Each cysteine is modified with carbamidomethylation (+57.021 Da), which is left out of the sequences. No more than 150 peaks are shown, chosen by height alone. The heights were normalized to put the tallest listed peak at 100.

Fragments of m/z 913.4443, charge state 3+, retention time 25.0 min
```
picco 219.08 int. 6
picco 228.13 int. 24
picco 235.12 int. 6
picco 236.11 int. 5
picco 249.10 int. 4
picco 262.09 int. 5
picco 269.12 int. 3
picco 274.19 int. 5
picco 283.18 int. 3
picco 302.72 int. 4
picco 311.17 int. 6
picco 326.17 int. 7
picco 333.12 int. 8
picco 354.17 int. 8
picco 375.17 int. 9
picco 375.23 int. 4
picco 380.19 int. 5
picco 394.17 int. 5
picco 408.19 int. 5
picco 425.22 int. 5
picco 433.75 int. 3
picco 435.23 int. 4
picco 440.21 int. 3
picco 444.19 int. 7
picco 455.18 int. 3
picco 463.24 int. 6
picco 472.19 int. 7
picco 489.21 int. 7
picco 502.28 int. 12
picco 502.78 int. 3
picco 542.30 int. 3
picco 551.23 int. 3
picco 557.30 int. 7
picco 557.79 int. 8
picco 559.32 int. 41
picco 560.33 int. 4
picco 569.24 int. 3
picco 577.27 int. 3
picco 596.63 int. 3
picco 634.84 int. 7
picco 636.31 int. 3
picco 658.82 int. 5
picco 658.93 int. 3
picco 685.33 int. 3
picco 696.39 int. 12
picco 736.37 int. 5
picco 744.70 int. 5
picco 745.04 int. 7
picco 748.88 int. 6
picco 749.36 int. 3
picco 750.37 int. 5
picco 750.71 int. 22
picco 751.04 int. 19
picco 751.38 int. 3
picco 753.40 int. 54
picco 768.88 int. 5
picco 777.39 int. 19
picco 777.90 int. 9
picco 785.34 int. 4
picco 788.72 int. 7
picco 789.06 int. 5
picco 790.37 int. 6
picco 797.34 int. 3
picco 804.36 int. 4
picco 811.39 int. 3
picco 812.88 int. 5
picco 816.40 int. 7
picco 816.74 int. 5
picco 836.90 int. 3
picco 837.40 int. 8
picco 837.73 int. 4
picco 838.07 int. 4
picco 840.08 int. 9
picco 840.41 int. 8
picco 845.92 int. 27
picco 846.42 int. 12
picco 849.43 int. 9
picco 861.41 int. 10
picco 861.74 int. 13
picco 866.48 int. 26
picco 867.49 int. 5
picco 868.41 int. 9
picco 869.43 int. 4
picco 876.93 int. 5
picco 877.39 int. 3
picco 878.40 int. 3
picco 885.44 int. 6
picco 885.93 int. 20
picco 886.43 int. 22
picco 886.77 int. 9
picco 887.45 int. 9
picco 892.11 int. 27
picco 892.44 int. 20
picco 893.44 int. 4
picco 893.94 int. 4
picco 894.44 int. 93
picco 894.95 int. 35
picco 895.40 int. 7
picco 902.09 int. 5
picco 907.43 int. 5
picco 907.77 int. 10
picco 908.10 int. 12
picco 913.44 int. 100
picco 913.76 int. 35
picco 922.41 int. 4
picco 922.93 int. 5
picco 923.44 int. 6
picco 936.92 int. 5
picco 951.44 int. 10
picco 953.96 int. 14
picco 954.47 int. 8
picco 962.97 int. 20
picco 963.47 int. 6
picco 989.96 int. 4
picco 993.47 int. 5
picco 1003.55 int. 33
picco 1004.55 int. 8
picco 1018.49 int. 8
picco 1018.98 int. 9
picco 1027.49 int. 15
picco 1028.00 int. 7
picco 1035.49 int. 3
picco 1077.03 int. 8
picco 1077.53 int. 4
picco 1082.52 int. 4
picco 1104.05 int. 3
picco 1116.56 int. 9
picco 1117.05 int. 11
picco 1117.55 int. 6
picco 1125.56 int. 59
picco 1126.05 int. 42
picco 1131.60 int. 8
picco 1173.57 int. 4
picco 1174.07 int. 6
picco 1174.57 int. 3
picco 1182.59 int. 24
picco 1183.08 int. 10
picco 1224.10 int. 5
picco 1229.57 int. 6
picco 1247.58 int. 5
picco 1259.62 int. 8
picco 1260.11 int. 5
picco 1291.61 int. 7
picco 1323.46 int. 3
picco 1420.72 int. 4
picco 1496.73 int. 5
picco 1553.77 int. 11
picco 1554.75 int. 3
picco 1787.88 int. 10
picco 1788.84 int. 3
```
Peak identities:
274.19 → y2 +VR
375.23 → y3 +T
559.32 → y5 +PS
696.39 → y6 +H
753.40 → y7 +G
866.48 → y8 +I
433.75 → y8^2
1003.55 → y9 +H
502.28 → y9^2
1131.60 → y10 +Q
634.84 → y11^2 +H
748.88 → y14^2 +GGN
1553.77 → y15 +G
777.39 → y15^2
845.92 → y16^2 +H
1787.88 → y17 +P
894.44 → y17^2
962.97 → y18^2 +H
1027.49 → y19^2 +E
1077.03 → y20^2 +V
1125.56 → y21^2 +P
1182.59 → y22^2 +N
837.73 → y23^3 +M[Oxidation]
1291.61 → y24^2 +A
861.41 → y24^3
228.13 → b3 +GVA
375.17 → b4 +M[Oxidation]
489.21 → b5 +N
685.33 → b7 +PV
951.44 → b9 +EH
804.36 → b16^2
936.92 → b18^2 +QH
993.47 → b19^2 +I
736.37 → y7-NH3
557.30 → y10-H2O^2
557.79 → y10-NH3^2
768.88 → y15-NH3^2
836.90 → y16-H2O^2
837.40 → y16-NH3^2
885.44 → y17-H2O^2
885.93 → y17-NH3^2
953.96 → y18-H2O^2
1018.49 → y19-H2O^2
1116.56 → y21-H2O^2
1173.57 → y22-H2O^2
1247.58 → y23-NH3^2
1259.62 → y24-CH4SO^2
311.17 → b4-CH4SO
425.22 → b5-CH4SO
472.19 → b5-NH3
569.24 → b6-NH3
923.44 → a9
892.11 → precursor-CH4SO^3
907.43 → precursor-H2O^3
907.77 → precursor-NH3^3
913.44 → precursor^3
219.08 → internal AM[Oxidation]
235.12 → internal HP
262.09 → internal M[Oxidation]N
326.17 → internal PVE
333.12 → internal AM[Oxidation]N
440.21 → internal NPVE
502.78 → y9^2 iso1
560.33 → y5 iso1
777.90 → y15^2 iso1
846.42 → y16^2 iso1
861.74 → y24^3 iso1
886.43 → y17-NH3^2 iso1
892.44 → precursor-CH4SO^3 iso1
894.95 → y17^2 iso1
954.47 → y18-H2O^2 iso1
963.47 → y18^2 iso1
1004.55 → y9 iso1
1028.00 → y19^2 iso1
1077.53 → y20^2 iso1
1126.05 → y21^2 iso1
1174.07 → y22-H2O^2 iso1
1174.57 → y22-H2O^2 iso2
1183.08 → y22^2 iso1
1260.11 → y24-CH4SO^2 iso1
Suggested sequence: GVAM[Oxidation]NPVEHPHGGGNHQHIGHPSTVR
Confidence: almost certain, 99%
Mass error: +3.9 ppm
Bonds covered: 20 of 25
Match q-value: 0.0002
Protein: Large ribosomal subunit protein uL2 (rpl-8, Q9XVF7)
Precursor neutral mass: 2737.311 Da
Order not shown by the fragments: G1-V2, G13-N15, P22-S23, V25-R26

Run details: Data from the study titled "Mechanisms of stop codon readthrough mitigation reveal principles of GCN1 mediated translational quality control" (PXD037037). Species in the dataset: Caenorhabditis elegans and Homo sapiens. Protein digestion was performed with trypsin. The instrument was Q Exactive HF, and the fragmentation method was HCD.